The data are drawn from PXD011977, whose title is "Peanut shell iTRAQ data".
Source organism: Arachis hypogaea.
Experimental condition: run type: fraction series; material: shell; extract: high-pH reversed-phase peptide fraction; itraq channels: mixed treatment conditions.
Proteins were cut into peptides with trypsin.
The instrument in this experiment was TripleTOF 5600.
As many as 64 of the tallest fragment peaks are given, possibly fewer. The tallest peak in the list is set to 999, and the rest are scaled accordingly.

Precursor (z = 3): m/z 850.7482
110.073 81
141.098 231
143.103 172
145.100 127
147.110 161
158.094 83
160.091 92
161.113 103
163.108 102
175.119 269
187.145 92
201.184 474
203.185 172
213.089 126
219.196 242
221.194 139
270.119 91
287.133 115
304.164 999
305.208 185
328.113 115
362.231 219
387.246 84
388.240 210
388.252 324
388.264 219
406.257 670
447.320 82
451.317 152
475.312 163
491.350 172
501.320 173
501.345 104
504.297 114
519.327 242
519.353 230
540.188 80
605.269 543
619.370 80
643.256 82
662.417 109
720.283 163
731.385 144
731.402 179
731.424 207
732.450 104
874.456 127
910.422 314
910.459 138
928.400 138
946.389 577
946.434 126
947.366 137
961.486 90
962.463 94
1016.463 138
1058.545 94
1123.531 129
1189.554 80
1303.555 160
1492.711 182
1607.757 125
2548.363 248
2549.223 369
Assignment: (itraq8)-TIPDPDDNK(itraq8)PEDWDER, very strong, 99%
Modifications: an iTRAQ 8-plex tag on the N-terminus and an iTRAQ 8-plex tag on K9
Elemental formula: C96[13C]14H168N28[15N]2O39
Mass error: -10.5 ppm
Explained intensity: 37%
Bond coverage: 9 of 15
Observed mass: 2549.223 Da
Peak labels: 175.12 = y1; 304.16 = y2; 605.27 = y4; 946.39 = y7; 1607.76 = y10; 910.42 = y12++; 1016.46 = y14++; 406.26 = b1; 731.42 = b4; 1058.55 = b7; 158.09 = y1-NH3; 287.13 = y2-NH3; 491.35 = a2; 328.11 = int. DPD; 874.46 = int. PDDNK(itraq8)